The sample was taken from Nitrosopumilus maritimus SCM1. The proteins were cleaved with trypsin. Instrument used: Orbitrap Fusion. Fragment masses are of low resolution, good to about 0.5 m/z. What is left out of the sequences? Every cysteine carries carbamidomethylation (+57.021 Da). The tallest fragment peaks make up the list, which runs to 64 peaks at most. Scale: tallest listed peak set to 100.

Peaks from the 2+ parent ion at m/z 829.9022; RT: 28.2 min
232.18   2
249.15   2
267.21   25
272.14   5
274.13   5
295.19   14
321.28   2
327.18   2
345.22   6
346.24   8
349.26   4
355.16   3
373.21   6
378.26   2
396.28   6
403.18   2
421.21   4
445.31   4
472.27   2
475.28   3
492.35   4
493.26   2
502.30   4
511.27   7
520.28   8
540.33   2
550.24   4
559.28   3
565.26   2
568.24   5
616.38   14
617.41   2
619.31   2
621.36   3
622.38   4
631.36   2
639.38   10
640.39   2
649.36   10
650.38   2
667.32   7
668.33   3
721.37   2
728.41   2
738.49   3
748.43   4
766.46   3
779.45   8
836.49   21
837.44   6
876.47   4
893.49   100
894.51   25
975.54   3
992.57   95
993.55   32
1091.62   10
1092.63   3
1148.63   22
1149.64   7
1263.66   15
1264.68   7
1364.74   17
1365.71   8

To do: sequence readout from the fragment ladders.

The precursor's neutral mass is 1657.790 Da, given m/z 829.9022 and charge 2+.

y series | from C-terminus | start H2O + H+ (19.018):
y2 232.18: +213.16 = a gap that may be G + R, or N + V (this step gives no order)
y3 346.24: +114.06 = N
y4 445.31: +99.07 = V
y5 559.28: +113.97 = N
y6 616.38: +57.10 = G
y7 779.45: +163.07 = Y
y8 836.49: +57.04 = G
y9 893.49: +57.00 = G
y10 992.57: +99.08 = V
y11 1091.62: +99.05 = V
y12 1148.63: +57.01 = G
y13 1263.66: +115.03 = D
y14 1364.74: +101.08 = T
MH+ minus the last y ion: 294.06 = a gap that may be F + F, or F + M(+15.99), or M + Y, or M(+15.99) + M(+15.99) (this step gives no order)

b ladder as read from the N-terminus, with a proton (1.007) as the base:
b2 295.19: +294.18 = a gap that may be F + F, or F + M(+15.99), or M + Y, or M(+15.99) + M(+15.99) (this step gives no order)
b3 396.28: +101.09 = T
b4 511.27: +114.99 = D
b5 568.24: +56.97 = G
b6 667.32: +99.08 = V
b7 766.46: +99.14 = V

Reading, N- to C-terminus: {294.18}TDGVVGGYGNVN{213.16} (unresolved stretches are given as masses).

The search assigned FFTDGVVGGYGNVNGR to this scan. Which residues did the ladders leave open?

294.18 Da is FF, whose residues add up to 294.137.
213.16 Da is GR, whose residues add up to 213.123.
Its calculated mass is 1657.785 Da, and the precursor gives 1657.790.

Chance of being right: 0.99
Fragment ions: y2 (232.18), a2 (267.21), b2 (295.19), y3 (346.24), b3-H2O (378.26), b3 (396.28), y4 (445.31), b4 (511.27), a5 (540.33), b5-H2O (550.24), y5 (559.28), b5 (568.24), y6 (616.38), y6 M+1 (617.41), a6 (639.38), b6-H2O (649.36), b6 (667.32), b6 M+1 (668.33), a7 (738.49), b7-H2O (748.43), b7 (766.46), y7 (779.45), y8 (836.49), y8 M+1 (837.44), y9-NH3 (876.47), y9 (893.49), y9 M+1 (894.51), y10-NH3 (975.54), y10 (992.57), y10 M+1 (993.55), y11 (1091.62), y11 M+1 (1092.63), y12 (1148.63), y12 M+1 (1149.64), y13 (1263.66), y13 M+1 (1264.68), y14 (1364.74), y14 M+1 (1365.71)